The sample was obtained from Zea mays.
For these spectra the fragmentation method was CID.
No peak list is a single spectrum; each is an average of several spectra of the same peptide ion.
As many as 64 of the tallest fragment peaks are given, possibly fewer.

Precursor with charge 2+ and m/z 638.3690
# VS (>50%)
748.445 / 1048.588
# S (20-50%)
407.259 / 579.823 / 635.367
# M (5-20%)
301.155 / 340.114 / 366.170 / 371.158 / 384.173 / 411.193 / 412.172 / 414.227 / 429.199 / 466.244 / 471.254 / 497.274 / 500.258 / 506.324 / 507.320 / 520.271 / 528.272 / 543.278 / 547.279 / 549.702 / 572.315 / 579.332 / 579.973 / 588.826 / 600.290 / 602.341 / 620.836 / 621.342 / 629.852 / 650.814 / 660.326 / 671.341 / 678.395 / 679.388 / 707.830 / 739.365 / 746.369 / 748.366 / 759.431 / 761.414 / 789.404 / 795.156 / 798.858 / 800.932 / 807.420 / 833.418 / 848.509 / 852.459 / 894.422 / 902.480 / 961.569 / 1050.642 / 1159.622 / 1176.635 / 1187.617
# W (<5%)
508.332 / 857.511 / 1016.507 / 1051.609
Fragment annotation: y(3) +FLK = 407.259, y(4) +V = 506.324, y(5) +E = 635.367, y(6) +L = 748.445, y(8) +NV = 961.569, y(9) +S = 1048.588, y(10) +Q = 1176.635, y(10)++ = 588.826, b(4) = 429.199, b(5) +V = 528.272, b(9) = 1016.507, y(10)-NH3 = 1159.622, y(10)-H2O++ = 579.823, b(4)-H2O = 411.193, b(4)-NH3 = 412.172, parent-NH3++ = 629.852, internal-SNVL = 414.227, y(4) 13C = 507.320
Proposed peptide: VQSNVLEVFLK - almost certain, 99%
Modifications: none
Theoretical neutral mass: 1274.7234 Da
Order not fixed by the main ion series: L10-K11